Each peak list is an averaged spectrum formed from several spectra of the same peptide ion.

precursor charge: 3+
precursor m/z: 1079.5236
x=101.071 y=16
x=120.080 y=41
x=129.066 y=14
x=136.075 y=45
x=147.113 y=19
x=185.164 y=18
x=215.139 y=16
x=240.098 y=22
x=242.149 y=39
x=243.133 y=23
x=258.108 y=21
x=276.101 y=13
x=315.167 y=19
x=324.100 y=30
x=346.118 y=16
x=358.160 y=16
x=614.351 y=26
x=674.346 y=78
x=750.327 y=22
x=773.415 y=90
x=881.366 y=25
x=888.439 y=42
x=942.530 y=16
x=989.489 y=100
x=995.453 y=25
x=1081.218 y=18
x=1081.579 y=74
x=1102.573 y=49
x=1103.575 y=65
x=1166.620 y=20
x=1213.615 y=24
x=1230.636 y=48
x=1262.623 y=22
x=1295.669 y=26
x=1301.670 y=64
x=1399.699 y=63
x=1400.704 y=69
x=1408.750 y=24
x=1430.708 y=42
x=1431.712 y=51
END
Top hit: YC(+57.02)GQLQMIQEQISNLEAQITDVRQEIE
Confidence in the match: 0.90
Modified residues: carbamidomethylation on C2
Matched intensity: 65%
Protein: Keratin, type I cytoskeletal 9 (KRT9, P35527)
Assignments: immonium Q = 101.071; immonium Y = 136.075; IT internal = 215.139; QE-18 internal = 240.098; QL internal = 242.149; y2-18 = 243.133; QE internal = 258.108; ISN internal = 315.167; b2 = 324.100; C(+57.02)GQ internal = 346.118; y5 = 674.346; b6 = 750.327; y6 = 773.415; b7 = 881.366; y7 = 888.439; y8 = 989.489; y9 = 1102.573; y9 M+1 = 1103.575; y10-17 = 1213.615; y10 = 1230.636; y11 = 1301.670; y12 = 1430.708; y12 M+1 = 1431.712

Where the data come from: The sample is from Homo sapiens. Fragmented using HCD.